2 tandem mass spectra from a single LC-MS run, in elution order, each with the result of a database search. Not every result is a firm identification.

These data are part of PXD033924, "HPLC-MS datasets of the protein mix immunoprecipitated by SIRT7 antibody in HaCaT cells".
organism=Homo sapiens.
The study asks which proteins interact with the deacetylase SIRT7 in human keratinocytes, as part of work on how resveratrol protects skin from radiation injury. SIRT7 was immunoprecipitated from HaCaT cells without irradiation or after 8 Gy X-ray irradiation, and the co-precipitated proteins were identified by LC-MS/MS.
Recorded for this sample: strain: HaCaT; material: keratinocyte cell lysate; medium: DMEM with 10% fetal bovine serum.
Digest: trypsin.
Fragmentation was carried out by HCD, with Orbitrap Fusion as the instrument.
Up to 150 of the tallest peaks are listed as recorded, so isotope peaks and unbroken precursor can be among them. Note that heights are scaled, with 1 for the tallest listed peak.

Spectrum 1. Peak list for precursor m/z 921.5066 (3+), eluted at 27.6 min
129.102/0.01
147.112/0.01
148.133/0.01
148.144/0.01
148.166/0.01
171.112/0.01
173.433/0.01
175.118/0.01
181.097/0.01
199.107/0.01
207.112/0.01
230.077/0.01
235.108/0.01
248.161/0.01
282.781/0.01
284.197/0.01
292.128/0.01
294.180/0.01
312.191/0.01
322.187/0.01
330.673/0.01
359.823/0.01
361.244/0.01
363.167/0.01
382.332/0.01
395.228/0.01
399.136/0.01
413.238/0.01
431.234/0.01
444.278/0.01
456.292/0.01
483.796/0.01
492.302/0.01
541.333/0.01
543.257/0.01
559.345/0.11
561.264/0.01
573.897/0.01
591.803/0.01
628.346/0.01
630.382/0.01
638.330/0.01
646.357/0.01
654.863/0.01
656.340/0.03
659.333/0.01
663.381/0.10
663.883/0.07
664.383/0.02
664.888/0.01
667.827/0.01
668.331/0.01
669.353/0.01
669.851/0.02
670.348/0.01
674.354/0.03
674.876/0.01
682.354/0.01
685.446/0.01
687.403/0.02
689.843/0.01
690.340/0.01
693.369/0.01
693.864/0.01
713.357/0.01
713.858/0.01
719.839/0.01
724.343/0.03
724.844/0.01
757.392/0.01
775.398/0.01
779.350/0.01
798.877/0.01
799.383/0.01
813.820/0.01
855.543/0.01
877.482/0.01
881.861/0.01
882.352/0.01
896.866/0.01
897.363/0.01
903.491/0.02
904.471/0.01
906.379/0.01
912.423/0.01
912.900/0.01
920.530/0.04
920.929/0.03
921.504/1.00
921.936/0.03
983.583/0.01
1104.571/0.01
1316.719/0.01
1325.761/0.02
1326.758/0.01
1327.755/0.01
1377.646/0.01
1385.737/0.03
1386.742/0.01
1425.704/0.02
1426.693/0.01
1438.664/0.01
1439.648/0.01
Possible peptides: none found

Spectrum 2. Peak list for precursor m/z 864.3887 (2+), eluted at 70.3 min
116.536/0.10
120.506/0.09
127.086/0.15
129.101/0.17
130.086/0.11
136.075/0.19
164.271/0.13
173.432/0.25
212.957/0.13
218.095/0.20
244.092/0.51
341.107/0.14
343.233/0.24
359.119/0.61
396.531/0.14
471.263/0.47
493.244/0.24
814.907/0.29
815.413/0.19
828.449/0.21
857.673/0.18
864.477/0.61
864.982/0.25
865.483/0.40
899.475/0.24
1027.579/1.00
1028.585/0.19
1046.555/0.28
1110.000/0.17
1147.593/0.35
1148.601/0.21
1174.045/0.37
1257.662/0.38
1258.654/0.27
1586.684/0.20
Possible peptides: not identified